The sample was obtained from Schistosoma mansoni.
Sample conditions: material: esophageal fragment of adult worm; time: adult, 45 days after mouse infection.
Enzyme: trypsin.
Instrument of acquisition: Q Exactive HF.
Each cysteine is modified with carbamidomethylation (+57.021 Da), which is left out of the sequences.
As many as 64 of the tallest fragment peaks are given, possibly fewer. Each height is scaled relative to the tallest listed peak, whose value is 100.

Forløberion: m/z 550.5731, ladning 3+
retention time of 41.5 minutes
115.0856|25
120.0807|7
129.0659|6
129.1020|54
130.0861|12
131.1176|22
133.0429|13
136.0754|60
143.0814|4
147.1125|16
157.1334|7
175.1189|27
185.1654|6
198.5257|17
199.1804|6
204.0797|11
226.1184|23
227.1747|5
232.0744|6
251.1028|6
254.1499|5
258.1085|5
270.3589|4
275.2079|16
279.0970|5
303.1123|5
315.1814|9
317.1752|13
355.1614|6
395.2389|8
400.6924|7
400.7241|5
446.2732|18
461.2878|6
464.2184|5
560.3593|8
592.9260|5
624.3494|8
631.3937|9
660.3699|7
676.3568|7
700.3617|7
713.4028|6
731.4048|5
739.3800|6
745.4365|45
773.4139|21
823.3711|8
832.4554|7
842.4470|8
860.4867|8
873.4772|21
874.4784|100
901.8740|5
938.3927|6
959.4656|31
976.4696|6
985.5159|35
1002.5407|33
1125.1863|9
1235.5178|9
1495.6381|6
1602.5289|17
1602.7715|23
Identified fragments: 147.1125: y1; 275.2079: y2; 461.2878: y3; 624.3494: y4; 739.3800: y5; 959.4656: y7; 129.1020: y1-H2O; 130.0861: y1-NH3; 133.0429: immonium C(cam); 136.0754: immonium Y
Best hit: LCAADCGYDYWKK - 99%
Mods: only the fixed ones; Formula: C73H104N18O22S2; Theoretical neutral mass: 1648.7014 Da; Mass error: -2.4 ppm; Share of listed intensity explained: 24%; Bond coverage: 6 of 12; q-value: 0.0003; Protein match: ESF1 domain-containing protein (A0A5K4FFU6); Residues: 68-80; Species: Schistosoma mansoni; Measured neutral mass: 1648.697 Da